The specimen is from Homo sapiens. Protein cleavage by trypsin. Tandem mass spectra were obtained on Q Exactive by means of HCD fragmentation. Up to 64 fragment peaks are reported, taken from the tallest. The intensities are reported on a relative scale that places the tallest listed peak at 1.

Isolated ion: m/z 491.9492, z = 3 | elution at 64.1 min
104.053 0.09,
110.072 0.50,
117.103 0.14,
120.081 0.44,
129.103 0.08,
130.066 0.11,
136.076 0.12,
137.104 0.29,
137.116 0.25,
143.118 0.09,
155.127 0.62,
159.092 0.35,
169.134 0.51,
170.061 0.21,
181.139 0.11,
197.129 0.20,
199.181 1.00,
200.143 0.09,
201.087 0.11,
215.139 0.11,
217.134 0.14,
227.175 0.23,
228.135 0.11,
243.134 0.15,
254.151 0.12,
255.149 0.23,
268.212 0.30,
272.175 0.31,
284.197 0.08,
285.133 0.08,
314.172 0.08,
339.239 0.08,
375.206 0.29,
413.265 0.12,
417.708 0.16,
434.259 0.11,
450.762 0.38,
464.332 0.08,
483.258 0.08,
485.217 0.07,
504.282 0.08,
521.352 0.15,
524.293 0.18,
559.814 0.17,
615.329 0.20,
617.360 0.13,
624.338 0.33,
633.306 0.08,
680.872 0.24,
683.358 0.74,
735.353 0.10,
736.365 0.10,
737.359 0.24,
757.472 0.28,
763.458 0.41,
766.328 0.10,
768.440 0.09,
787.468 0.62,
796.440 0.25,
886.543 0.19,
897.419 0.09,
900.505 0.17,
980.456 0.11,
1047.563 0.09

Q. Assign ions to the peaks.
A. y1 = 155.127, y2 = 268.212, y4 = 464.332, y5 = 521.352, y7 = 763.458, y8 = 900.505, y8^2+ = 450.762, y9 = 1047.563, y9^2+ = 524.293, y10^2+ = 559.814, y11^2+ = 624.338, y12^2+ = 680.872, b2 = 227.175, y1-H2O = 137.116, y11-H2O^2+ = 615.329, a2 = 199.181, internal-GPV = 254.151, internal-LEA = 314.172, internal-EAFH = 485.217, H immonium = 110.072, F immonium = 120.081

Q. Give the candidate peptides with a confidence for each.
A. LLEAFHNQGPVIK(+8)
Match probability: 99%
Other contenders: -

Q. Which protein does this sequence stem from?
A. Small ribosomal subunit protein uS7m (MRPS7, Q9Y2R9), residues 209 to 221.

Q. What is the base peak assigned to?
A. It is a2 at m/z 199.181: the first 2 residues (LL), charge 1+, minus CO.

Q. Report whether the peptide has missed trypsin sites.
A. The peptide contains none.